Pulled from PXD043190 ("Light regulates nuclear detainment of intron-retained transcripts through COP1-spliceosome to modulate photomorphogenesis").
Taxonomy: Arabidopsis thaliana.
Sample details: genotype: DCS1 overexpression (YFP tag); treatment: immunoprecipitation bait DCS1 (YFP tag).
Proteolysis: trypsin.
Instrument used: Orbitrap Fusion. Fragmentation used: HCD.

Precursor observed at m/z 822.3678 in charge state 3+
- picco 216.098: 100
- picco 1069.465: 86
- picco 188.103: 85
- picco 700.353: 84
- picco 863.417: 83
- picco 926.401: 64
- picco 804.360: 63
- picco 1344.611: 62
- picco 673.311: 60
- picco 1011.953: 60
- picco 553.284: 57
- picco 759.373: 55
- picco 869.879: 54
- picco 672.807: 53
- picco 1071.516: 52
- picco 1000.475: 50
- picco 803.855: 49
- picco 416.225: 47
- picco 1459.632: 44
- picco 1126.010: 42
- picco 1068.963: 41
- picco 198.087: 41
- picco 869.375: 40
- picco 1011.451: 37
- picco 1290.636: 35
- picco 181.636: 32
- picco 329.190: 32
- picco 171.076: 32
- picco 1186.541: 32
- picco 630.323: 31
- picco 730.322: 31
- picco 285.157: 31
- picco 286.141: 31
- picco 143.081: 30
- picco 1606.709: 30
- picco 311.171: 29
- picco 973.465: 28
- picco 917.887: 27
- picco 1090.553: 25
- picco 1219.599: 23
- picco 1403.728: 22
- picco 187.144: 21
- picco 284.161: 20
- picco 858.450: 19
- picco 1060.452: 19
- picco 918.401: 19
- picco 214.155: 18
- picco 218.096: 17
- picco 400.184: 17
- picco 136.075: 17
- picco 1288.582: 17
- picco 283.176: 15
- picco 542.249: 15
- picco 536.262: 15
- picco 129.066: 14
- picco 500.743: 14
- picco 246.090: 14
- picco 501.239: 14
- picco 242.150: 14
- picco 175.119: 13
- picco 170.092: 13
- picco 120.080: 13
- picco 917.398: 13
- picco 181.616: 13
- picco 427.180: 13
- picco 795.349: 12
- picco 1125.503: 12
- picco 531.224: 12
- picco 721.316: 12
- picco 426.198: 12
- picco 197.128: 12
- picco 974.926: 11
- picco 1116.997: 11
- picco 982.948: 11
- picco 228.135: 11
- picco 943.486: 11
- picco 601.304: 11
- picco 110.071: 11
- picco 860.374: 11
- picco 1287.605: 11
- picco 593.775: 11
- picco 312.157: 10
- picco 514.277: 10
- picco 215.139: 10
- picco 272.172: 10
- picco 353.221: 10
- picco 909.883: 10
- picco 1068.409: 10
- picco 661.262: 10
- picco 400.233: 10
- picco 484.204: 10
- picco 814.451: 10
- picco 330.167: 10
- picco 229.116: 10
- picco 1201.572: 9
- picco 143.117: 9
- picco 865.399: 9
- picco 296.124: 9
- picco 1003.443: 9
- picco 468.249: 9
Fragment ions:
  175.119 y1 +R
  272.172 y2 +P
  329.190 y3 +G
  416.225 y4 +S
  553.284 y5 +H
  700.353 y6 +F
  863.417 y7 +Y
  1000.475 y8 +H
  500.743 y8²⁺
  1071.516 y9 +A
  536.262 y9²⁺
  1186.541 y10 +D
  593.775 y10²⁺
  1287.605 y11 +T
  1344.611 y12 +G
  672.807 y12²⁺
  1459.632 y13 +D
  730.322 y13²⁺
  1606.709 y14 +F
  803.855 y14²⁺
  869.375 y15²⁺ +M
  926.401 y16²⁺ +N
  982.948 y17²⁺ +L
  1011.451 y18²⁺ +G
  1125.503 y20²⁺ +LD
  216.098 b2 +NT
  501.239 b5 +LDG
  1068.963 b19²⁺
  721.316 y13-H2O²⁺
  795.349 y14-NH3²⁺
  860.374 y15-H2O²⁺
  917.398 y16-H2O²⁺
  917.887 y16-NH3²⁺
  1116.997 y20-NH3²⁺
  198.087 b2-H2O
  311.171 b3-H2O
  312.157 b3-NH3
  426.198 b4-H2O
  427.180 b4-NH3
  484.204 b5-NH3
  1060.452 b19-NH3²⁺
  188.103 a2
  187.144 int(TL-CO)
  197.128 int(TL-H2O)
  215.139 int(TL)
  218.096 int(NM-CO)
  228.135 int(LN)
  246.090 int(NM)
  285.157 int(GLN)
  286.141 int(LDG)
  330.167 int(TLD)
  400.184 int(DGLN)
  110.071 imm H
  120.080 imm F
  136.075 imm Y
  673.311 y12²⁺ iso1
  804.360 y14²⁺ iso1
  869.879 y15²⁺ iso1
  1011.953 y18²⁺ iso1
  1069.465 b19²⁺ iso1
Call: NTLDGLNMFDGTDAHYFHSGPR
Match confidence: very high
Next best: n/a
PTMs: none
Chemical formula: C107H153N31O35S
Monoisotopic mass: 2464.0866 Da
Mass error: -2.0 ppm
Neutral mass: 2464.082 Da